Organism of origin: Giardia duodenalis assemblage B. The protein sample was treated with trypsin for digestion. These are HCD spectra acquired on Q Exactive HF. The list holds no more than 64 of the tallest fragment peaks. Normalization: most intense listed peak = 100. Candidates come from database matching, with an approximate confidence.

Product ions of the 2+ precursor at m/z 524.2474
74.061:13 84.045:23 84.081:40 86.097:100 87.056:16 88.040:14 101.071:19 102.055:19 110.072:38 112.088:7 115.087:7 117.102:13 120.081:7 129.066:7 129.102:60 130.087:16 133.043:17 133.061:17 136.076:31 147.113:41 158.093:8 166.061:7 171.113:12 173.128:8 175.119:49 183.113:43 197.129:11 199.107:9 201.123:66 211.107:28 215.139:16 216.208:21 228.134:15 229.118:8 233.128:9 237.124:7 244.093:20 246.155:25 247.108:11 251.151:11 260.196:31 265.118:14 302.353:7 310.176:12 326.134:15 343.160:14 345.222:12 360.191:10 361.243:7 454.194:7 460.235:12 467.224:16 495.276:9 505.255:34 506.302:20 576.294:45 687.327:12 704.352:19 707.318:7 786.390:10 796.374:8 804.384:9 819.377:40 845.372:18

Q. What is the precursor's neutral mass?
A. Subtract 1.00728 from the m/z and multiply the result by 2: 1046.480 Da.

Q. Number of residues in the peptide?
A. 9 residues.

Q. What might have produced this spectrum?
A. EVDQAC[Carbamidomethyl]VAR
Confidence: high
Could also be: none close

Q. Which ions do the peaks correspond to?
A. 201.123 a2; 175.119 y1; 576.294 y5; 819.377 y7; 505.255 y4; 211.107 b2-H2O; 246.155 y2; 84.045 imm. E-H2O; 102.055 a1; 704.352 y6; 101.071 imm. Q; 133.043 imm. C(cam); 326.134 b3-H2O; 343.160 internal-VDQ; 88.040 imm. D; 345.222 y3; 687.327 y6-NH3; 229.118 b2; 158.093 y1-NH3; 112.088 imm. R-NH3; 454.194 b4-H2O